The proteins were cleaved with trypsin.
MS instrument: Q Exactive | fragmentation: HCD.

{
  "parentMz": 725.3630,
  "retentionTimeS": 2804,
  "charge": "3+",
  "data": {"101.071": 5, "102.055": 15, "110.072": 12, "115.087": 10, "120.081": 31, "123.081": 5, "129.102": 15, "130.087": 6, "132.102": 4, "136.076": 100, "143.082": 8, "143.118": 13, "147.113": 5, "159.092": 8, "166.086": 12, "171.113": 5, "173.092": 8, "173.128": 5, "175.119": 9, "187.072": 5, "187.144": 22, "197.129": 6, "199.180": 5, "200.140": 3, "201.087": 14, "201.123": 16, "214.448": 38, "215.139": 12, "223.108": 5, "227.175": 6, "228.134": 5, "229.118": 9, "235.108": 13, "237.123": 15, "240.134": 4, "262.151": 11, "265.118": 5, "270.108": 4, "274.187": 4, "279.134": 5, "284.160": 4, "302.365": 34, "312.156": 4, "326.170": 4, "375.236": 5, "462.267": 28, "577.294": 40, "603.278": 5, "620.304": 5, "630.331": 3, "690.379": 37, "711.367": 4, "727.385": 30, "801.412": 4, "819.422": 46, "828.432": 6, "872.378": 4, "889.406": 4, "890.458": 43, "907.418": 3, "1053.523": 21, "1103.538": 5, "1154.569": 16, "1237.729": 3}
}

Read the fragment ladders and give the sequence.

Since the precursor at m/z 725.3630 has charge 3+, its neutral mass is 2173.067 Da.

The y-ion series, read from the C-terminus, with a start of 19.018 (water plus a proton):
y1 175.119: +156.101 = R
y2 262.151: +87.032 = S
y3 375.236: +113.085 = L/I
y4 462.267: +87.031 = S
y5 577.294: +115.027 = D
y6 690.379: +113.085 = L/I
y7 819.422: +129.043 = E
y8 890.458: +71.036 = A
y9 1053.523: +163.065 = Y
y10 1154.569: +101.046 = T
From the last y ion to the intact peptide (MH+): 1019.51 = residues not identified by this step

b ions: N-terminus first, starting mass one proton (1.007):
b2 143.082: +142.075 = tentatively A + A
b? 620.304: +477.222 = residues not identified by this step
b? 907.418: +287.114 = possibly T + W

Across the two ladders, b 907.418 to the complement of y 1154.569: 113.09 = L/I

These singly charged ions give only part of the sequence: (142.075 Da)(477.222 Da)(287.114 Da)LTYAELDSLSR. Read L as L or I.

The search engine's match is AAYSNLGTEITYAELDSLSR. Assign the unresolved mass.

AA weighs 142.074, for the gap of 142.075.
YSNL weighs 477.222, for the gap of 477.222.
GTE weighs 287.112, for the gap of 287.114.
The whole peptide comes to 2173.054 Da, against 2173.067 measured.

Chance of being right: 99%
Annotation:
- immonium E, 102.055
- a_2, 115.087
- immonium Y, 136.076
- b_2, 143.082
- int. LG-CO, 143.118
- int. LG, 171.113
- int. AE-CO, 173.092
- int. SL-CO, 173.128
- y_1, 175.119
- int. IT-CO, 187.144
- int. IT-H2O, 197.129
- int. NL-CO, 200.140
- int. AE, 201.087
- int. SL, 201.123
- int. IT, 215.139
- int. NL, 228.134
- int. LD, 229.118
- int. AY, 235.108
- int. TY-CO, 237.123
- y_2, 262.151
- int. TY, 265.118
- y_3, 375.236
- y_4, 462.267
- y_5, 577.294
- b_6-NH3, 603.278
- b_6, 620.304
- y_6, 690.379
- y_7-H2O, 801.412
- y_7, 819.422
- b_9-H2O, 889.406
- y_8, 890.458
- b_9, 907.418
- y_9, 1053.523
- b_11-H2O, 1103.538
- y_10, 1154.569